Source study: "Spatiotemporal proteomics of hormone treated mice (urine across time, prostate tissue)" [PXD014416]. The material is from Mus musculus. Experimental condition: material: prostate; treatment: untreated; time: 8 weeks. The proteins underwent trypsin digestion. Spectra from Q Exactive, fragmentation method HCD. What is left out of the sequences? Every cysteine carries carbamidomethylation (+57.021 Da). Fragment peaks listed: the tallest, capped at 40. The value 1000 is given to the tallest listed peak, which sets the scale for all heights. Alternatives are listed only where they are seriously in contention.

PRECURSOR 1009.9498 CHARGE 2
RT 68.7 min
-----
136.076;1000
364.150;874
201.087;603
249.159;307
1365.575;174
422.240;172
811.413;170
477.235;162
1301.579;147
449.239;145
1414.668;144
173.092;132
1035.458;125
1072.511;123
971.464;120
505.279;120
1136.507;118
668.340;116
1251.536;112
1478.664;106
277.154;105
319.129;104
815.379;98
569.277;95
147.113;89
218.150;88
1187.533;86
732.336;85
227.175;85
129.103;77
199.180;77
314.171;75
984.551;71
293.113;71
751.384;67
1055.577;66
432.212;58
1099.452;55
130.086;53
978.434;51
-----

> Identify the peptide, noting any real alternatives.
AEYILNDTGYM[+15.9949]YM[+15.9949]GFAK
P(correct): 99%

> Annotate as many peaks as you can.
{"136.076": "Imm-Y", "364.150": "b3", "201.087": "b2", "249.159": "internal-YI-CO", "1365.575": "y12-CH4SO", "422.240": "y4", "477.235": "b4", "449.239": "a4", "173.092": "a2", "1035.458": "y9-CH4SO", "505.279": "y5-CH4SO", "1136.507": "y10-CH4SO", "668.340": "y6-CH4SO", "1251.536": "y11-CH4SO", "1478.664": "y13-CH4SO", "277.154": "internal-YI", "815.379": "y7-CH4SO", "569.277": "y5", "147.113": "y1", "218.150": "y2", "732.336": "y6", "227.175": "internal-IL", "129.103": "y1-H2O", "199.180": "internal-IL-CO", "293.113": "internal-EY", "1099.452": "y9", "130.086": "y1-NH3", "978.434": "y8-CH4SO"}

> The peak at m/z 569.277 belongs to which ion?
What appears at m/z 569.277 is y5, namely the last 5 residues (MGFAK), charge 1+.